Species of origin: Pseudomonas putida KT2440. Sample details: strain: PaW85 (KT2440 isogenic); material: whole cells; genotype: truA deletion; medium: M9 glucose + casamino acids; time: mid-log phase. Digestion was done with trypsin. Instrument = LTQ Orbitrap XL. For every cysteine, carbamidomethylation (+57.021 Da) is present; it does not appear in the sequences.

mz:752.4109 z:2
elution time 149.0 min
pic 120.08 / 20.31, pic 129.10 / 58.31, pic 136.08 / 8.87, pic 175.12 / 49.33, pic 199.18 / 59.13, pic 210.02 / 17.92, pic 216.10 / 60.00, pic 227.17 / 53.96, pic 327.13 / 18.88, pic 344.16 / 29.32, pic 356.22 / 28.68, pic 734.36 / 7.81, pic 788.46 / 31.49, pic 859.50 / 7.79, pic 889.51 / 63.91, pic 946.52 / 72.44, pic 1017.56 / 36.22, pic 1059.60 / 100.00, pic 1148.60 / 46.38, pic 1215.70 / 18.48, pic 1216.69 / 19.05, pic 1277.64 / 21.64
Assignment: ILEMQTSAQLTLR
Reliability: 99%
Modified residues: none; Formula: C64H114N18O21S; Theoretical neutral mass: 1502.8127 Da; Intensity explained: 47%; Bond coverage: 6 of 12; From protein: Uncharacterized protein (PP_0695, Q88Q03); Location: 246-258; Protein's organism: Pseudomonas putida; Measured neutral mass: 1502.807 Da; Order taken from the database: S7-L12
Interpreted peaks: y1 175.12; a2 199.18; b2 227.17; b3 356.22; y7 788.46; y8 889.51; y9 1017.56; y10 1148.60; y11 1277.64